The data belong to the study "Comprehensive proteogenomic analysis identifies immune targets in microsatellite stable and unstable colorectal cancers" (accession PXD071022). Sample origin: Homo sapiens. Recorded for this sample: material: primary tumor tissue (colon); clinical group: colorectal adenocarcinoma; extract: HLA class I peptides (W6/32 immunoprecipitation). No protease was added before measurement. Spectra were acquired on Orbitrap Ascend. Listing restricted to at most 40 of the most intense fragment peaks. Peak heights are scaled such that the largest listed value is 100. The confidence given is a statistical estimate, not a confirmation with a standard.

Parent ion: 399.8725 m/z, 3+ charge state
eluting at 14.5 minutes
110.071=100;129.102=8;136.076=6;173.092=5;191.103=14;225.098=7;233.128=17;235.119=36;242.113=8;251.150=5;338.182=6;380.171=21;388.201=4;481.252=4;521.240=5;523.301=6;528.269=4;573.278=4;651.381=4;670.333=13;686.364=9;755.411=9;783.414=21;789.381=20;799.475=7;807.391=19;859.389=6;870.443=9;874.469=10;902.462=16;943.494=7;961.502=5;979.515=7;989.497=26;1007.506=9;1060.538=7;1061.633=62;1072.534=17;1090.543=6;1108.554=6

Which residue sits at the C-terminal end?
A = alanine.

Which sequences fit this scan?
HPYGKSHLSTA
ID confidence: high
Close rivals: none close

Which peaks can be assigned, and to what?
191.103 [y(2) +TA] | 1060.538 [y(10)] | 235.119 [b(2) +HP] | 670.333 [b(6)] | 807.391 [b(7) +H] | 1007.506 [b(9) +LS] | 1108.554 [b(10) +T] | 173.092 [y(2)-18] | 380.171 [b(3)-18] | 789.381 [b(7)-18] | 902.462 [b(8)-18] | 989.497 [b(9)-18] | 1090.543 [b(10)-18] | 979.515 [a(9)] | 225.098 [internal-SH] | 251.150 [internal-HL] | 338.182 [internal-SHL] | 110.071 [imm(H)] | 136.076 [imm(Y)]